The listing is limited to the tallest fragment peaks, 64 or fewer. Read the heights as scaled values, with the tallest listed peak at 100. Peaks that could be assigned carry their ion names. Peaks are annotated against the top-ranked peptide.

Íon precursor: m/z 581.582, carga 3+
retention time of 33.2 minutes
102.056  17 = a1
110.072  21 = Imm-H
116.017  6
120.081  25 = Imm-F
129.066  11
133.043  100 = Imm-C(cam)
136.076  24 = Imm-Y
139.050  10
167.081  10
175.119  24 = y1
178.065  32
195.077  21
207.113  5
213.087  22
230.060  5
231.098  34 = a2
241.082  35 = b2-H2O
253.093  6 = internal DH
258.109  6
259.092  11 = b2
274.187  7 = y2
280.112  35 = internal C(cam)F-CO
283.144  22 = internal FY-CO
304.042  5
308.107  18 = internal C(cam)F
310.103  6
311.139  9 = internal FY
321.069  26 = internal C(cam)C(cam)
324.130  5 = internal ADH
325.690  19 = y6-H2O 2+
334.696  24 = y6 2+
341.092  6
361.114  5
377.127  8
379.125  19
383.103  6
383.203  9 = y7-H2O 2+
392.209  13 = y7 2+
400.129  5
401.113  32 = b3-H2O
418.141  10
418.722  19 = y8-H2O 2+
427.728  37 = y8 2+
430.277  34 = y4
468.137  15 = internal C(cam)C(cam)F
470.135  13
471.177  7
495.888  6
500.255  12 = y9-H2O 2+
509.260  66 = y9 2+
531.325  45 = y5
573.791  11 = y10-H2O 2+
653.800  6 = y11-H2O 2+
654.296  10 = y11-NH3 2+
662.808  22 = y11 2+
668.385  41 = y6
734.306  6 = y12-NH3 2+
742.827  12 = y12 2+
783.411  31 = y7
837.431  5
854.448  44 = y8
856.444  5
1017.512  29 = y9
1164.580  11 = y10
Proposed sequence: EEC(cam)C(cam)FYADHTGVVR (confidence 0.99)
Modifications: carbamidomethylation on C3 and carbamidomethylation on C4
Calculated mass: 1741.7188 Da
Share of listed intensity explained: 81%
Cleavages seen: 11 of 13
Measured neutral mass: 1741.724 Da

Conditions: Species listed for the study: Homo sapiens and Mus musculus. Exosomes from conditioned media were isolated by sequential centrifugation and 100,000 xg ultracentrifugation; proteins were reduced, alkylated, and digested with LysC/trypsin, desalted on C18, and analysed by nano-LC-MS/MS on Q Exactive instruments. Conditions of this sample: strain: AsPC-1 (pancreatic cancer cell line); material: exosomes from cell culture supernatant; extract: sequential ultracentrifugation, tryptic digest. The proteins were cleaved with trypsin. Acquired with HCD fragmentation.